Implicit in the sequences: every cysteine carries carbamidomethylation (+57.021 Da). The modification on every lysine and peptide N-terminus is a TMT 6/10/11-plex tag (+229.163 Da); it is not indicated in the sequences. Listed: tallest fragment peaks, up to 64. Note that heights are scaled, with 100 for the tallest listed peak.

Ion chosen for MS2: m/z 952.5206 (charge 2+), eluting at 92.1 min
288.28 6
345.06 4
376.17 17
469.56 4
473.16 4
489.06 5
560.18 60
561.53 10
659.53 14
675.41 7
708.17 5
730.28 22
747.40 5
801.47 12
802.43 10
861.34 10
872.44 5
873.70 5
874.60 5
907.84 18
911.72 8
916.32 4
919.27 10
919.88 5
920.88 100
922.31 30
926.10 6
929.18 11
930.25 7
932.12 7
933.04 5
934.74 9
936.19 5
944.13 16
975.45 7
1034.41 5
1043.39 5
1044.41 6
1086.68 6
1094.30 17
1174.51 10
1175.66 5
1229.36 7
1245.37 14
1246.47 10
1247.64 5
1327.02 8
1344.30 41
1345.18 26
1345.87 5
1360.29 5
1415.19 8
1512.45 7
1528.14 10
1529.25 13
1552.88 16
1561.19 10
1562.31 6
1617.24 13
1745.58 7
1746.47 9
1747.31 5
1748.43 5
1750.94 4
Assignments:
y1+	376.17
y2+	489.06
y3+ or b3+	560.18
b4+	659.53
y4+	675.41
b5+	730.28
b6+	801.47
y6+	861.34
b7+	929.18
b7+ isotope	930.25
y7+	975.45
b8+	1043.39
y9+	1174.51
y9+ isotope	1175.66
b10+	1229.36
y10+	1245.37
y10+ isotope	1246.47
b11+ or y11+	1344.30
Putative peptide: LGCVAAQNGEDAIK - 0.99
Modified residues: only the fixed ones
Chemical formula: C75[13C]8H140N20[15N]2O26S
Mass error: +1.4 ppm
Taxon: Mus musculus
Precursor neutral mass: 1903.027 Da

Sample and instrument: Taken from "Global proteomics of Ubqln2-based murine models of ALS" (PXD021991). The study covers Homo sapiens and Mus musculus. Sample conditions: material: hippocampus; tmt channels: Ubqln2 knockout and wild type littermates mixed; method: TMT10-plex SPS-MS3, Orbitrap Fusion; fraction: 6. Enzyme used for proteolysis: trypsin. Fragmentation was carried out by CID. The fragment scans are low resolution (about ±0.5 m/z).